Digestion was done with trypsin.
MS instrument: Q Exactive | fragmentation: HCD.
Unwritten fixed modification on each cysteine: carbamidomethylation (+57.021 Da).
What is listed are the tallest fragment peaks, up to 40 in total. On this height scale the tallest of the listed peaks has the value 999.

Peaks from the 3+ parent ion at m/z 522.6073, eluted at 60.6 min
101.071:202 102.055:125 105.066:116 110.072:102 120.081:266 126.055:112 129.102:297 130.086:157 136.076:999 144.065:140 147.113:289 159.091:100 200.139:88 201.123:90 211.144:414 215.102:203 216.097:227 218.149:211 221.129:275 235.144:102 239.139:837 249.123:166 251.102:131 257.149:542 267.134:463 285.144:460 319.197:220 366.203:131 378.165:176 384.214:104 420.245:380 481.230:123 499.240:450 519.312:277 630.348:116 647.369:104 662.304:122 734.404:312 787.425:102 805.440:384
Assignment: (ac)-EIVDYVASQVTTAK
Match confidence: medium
Observed mass: 1564.800 Da
Peaks accounted for: 136.076 -> imm(Y), 257.149 -> a2+, 267.134 -> b2-H2O+, 285.144 -> b2+, 499.240 -> b4+, 805.440 -> y8+, 420.245 -> y4+, 734.404 -> y7+, 129.102 -> y1-H2O+, 147.113 -> y1+, 519.312 -> y5+, 216.097 -> int. SQ, 319.197 -> y3+, 218.149 -> y2+, 215.102 -> int. VD, 101.071 -> imm(Q), 378.165 -> int. VDY, 130.086 -> y1-NH3+, 144.065 -> a1+, 366.203 -> b3-H2O+, 102.055 -> imm(E), 481.230 -> b4-H2O+, 662.304 -> b5+, 630.348 -> y6-NH3+, 647.369 -> y6+, 384.214 -> b3+, 787.425 -> y8-H2O+, 201.123 -> y2-NH3+, 200.139 -> y2-H2O+